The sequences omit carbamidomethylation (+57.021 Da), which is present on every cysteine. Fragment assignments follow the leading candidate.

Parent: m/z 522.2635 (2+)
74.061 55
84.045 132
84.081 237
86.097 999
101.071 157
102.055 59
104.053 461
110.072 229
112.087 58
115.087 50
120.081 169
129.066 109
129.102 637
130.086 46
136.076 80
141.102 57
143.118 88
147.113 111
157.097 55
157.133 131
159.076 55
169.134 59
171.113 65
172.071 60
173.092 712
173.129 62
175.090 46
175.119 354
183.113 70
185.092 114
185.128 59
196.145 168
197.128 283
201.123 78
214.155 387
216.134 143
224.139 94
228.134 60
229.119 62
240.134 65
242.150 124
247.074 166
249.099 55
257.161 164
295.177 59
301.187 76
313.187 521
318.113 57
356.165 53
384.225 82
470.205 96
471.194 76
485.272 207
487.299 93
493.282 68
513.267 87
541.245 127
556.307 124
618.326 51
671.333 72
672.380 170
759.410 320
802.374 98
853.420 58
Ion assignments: 86.097 immonium L/I, 173.092 y2, 313.187 internal PSK, 104.053 immonium M, 214.155 a2, 84.081 immonium K-17, 485.272 y5, 247.074 internal MD, 101.071 a1, 216.134 internal SK, 84.045 immonium Q-17, 541.245 b5-18, 556.307 y6, 242.150 b2, 185.092 internal PS, 802.374 y8, 470.205 b4-18, 224.139 b2-18, 384.225 internal APSK, 301.187 y3, 471.194 b4-17, 671.333 y7, 295.177 internal PSK-18, 853.420 b8-18, 318.113 internal MDA, 157.097 internal PS-28, 356.165 b3-17
Best candidate: QIMDAPSKPG (almost certain)
Molecular formula: C44H74N12O15S | Cleavages seen: 6 of 9 | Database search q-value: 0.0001 | Protein's organism: Myxococcus xanthus

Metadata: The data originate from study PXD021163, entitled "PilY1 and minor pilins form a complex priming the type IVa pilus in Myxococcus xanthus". Taxonomy: Myxococcus xanthus DK 1622. Conditions of this sample: strain: DK1622 derivative. Proteolysis: trypsin. For these measurements the instrument was Q Exactive.